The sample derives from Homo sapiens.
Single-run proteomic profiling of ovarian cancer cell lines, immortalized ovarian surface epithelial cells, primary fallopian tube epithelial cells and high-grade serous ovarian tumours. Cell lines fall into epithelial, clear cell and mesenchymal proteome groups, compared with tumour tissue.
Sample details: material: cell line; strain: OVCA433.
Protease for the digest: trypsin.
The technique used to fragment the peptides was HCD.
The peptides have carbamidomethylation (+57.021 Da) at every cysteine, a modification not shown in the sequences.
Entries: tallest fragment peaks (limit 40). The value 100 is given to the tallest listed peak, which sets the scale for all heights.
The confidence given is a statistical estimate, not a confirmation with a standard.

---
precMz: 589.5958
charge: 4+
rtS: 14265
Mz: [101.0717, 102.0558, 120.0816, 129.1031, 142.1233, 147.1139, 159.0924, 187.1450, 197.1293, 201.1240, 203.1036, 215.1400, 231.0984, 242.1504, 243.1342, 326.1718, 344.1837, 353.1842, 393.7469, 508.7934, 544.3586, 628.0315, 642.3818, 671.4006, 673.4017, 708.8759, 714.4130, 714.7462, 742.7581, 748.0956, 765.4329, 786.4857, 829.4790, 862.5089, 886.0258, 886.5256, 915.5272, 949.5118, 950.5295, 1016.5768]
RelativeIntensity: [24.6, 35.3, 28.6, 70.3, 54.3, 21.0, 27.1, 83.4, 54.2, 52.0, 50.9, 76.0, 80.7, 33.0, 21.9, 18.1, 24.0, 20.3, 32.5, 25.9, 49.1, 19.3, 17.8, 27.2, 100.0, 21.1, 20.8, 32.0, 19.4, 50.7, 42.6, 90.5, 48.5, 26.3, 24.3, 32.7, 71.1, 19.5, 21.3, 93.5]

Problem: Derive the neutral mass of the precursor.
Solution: A neutral mass of 2354.354 Da follows from (m/z − 1.00728) × 4.

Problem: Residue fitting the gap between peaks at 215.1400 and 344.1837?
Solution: The match is glutamate (E): gap 129.0437, residue mass 129.0426.

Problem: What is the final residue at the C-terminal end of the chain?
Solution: K (lysine).

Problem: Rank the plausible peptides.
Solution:
  ITELQLKLESALTELEQLRK 99%

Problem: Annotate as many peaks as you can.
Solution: 147.1139 y1; 544.3586 y4; 673.4017 y5; 786.4857 y6; 393.7469 y6²⁺; 915.5272 y7; 1016.5768 y8; 508.7934 y8²⁺; 765.4329 y13²⁺; 829.4790 y14²⁺; 886.0258 y15²⁺; 671.4006 y17³⁺; 714.4130 y18³⁺; 748.0956 y19³⁺; 215.1400 b2; 344.1837 b3; 129.1031 y1-H2O; 197.1293 b2-H2O; 326.1718 b3-H2O; 187.1450 a2; 203.1036 int. TE-CO; 231.0984 int. TE; 242.1504 int. LQ; 243.1342 int. EL; 101.0717 immonium Q; 102.0558 immonium E; 714.7462 y18³⁺ 13C; 886.5256 y15²⁺ 13C

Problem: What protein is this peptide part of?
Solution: Nucleoprotein TPR (TPR, P12270), residues 576 to 595.

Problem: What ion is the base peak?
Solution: m/z 673.4017 is due to y5, that is, the last 5 residues (EQLRK), charge 1+.

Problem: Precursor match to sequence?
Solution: Referenced to the computed m/z of 589.5928, the error is +5.1 ppm.